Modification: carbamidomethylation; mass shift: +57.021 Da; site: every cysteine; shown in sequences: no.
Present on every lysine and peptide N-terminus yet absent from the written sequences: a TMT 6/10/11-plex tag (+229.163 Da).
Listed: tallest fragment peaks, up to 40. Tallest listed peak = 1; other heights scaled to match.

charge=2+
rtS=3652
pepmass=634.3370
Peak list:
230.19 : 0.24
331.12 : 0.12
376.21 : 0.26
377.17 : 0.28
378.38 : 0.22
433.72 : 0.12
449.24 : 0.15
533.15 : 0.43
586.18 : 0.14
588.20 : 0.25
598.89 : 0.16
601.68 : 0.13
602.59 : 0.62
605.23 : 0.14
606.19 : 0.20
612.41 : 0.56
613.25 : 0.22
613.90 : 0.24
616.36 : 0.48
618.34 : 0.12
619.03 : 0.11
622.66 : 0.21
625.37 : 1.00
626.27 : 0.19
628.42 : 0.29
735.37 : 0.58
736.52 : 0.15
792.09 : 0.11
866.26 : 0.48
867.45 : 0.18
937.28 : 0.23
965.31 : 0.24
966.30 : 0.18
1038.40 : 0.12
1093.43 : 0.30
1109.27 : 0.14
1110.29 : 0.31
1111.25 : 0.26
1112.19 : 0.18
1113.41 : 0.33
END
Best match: TFQEMVQR 0.98
PTMs: only the fixed ones
Molecular formula: C52[13C]4H91N14[15N]O16S
Monoisotopic mass: 1266.6593 Da
Intensity explained: 41%
Bonds covered: 6 of 7
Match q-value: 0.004
Fragment ions: 331.12 is b1, 533.15 is y4, 588.20 is b3-H2O, 606.19 is b3, 625.37 is precursor-H2O++, 735.37 is b4, 736.52 is b4 isotope, 866.26 is b5, 867.45 is b5 isotope, 937.28 is y7, 965.31 is b6, 966.30 is b6 isotope, 1093.43 is b7

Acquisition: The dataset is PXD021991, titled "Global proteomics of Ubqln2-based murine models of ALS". The study's record names Homo sapiens and Mus musculus. Experimental condition: material: hippocampus; tmt channels: Ubqln2 knockout and wild type littermates mixed; method: TMT10-plex SPS-MS3, Orbitrap Fusion; fraction: 7. enzyme=trypsin. Fragmentation type: CID. Fragment m/z values are accurate only to about 0.5.